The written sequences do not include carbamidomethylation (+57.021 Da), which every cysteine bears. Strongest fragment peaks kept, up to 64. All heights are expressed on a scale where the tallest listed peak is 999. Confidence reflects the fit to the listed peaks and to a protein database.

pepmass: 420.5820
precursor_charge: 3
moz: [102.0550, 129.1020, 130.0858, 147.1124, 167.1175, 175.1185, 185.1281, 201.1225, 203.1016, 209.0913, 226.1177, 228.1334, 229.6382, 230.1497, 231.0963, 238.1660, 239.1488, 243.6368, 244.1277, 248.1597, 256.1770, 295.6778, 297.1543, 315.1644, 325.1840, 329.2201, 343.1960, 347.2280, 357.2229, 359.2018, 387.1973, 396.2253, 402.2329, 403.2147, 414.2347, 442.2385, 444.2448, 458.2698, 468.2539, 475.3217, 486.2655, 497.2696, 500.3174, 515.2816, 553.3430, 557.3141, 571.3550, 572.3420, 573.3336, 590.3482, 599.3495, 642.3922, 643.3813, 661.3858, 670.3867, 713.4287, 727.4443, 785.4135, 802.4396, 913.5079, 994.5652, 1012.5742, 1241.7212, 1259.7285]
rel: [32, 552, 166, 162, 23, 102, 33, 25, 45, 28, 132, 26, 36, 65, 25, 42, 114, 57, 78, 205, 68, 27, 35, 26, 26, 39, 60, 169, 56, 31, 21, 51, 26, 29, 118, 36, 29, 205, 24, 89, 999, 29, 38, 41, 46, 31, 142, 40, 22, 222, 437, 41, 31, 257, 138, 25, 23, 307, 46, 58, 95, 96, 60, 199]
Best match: VRTELADKVTK
Probability: 99%
Elemental formula: C54H98N16O18 | Explained intensity: 86% | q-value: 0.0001 | Order not fixed by the main ion series: V1-R2
Explained peaks:
ion	m/z
b4	486.2655
y1-H2O	129.1020
b5	599.3495
b7	785.4135
y6	661.3858
y5	590.3482
a4	458.2698
y2	248.1597
precursor	1259.7285
y3	347.2280
y1-NH3	130.0858
y1	147.1124
a5	571.3550
b6	670.3867
ADKV internal	414.2347
b2-NH3	239.1488
b9	1012.5742
b9-H2O	994.5652
y4	475.3217
DK internal	244.1277
b2	256.1770
y2-H2O	230.1497
DKV internal	343.1960
b8	913.5079
b4++	243.6368
b3	357.2229
TE-CO internal	203.1016
y4++	238.1660
a6	642.3922
y5-H2O	572.3420
y3-H2O	329.2201
LA internal	185.1281
imm E	102.0550
y6-H2O	643.3813
b10++	557.3141
DKVT internal	444.2448
y5++	295.6778
ADK internal	315.1644
TE internal	231.0963
VT internal	201.1225
b4-H2O	468.2539
RTE internal	387.1973

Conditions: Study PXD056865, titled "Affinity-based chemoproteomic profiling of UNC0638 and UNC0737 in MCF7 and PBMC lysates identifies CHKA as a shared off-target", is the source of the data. The sample is from Homo sapiens. Sample conditions: strain: peripheral blood mononuclear cells; material: whole cell lysate; extract: affinity pull-down on immobilised UNC0965 (biotinylated UNC0638). The sample was digested using trypsin. The mass spectrometer was Q Exactive. Multiply charged fragments may be listed at their singly charged m/z, since the data were charge-deconvoluted.